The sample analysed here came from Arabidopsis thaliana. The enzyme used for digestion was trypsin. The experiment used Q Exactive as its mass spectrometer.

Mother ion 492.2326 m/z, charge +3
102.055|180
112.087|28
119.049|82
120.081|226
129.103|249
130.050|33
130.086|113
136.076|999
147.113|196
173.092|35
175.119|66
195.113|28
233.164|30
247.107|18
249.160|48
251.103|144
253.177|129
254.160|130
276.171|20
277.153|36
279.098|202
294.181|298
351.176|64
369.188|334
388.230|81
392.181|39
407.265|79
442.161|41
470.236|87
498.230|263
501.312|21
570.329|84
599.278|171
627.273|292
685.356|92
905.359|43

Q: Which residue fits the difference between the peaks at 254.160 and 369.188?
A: The separation is 115.028, consistent with aspartate (D) at residue mass 115.027.

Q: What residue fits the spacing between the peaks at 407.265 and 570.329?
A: Taking the difference yields 163.064, in agreement with tyrosine (Y), residue mass 163.063.

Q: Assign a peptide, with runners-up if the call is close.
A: RPDEEYDYLFK
P(correct): 0.99
Other contenders: none in contention

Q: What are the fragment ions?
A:
- immonium E, 102.055
- immonium R-NH3, 112.087
- immonium F, 120.081
- y1-H2O, 129.103
- y1-NH3, 130.086
- immonium Y, 136.076
- y1, 147.113
- internal-YD-CO, 251.103
- b2, 254.160
- y2-H2O, 276.171
- y2-NH3, 277.153
- internal-YD, 279.098
- y2, 294.181
- b3-H2O, 351.176
- b3, 369.188
- internal-DYL, 392.181
- y3, 407.265
- internal-YDY, 442.161
- a4, 470.236
- b4, 498.230
- y4, 570.329
- a5, 599.278
- b5, 627.273
- y5, 685.356
- b7, 905.359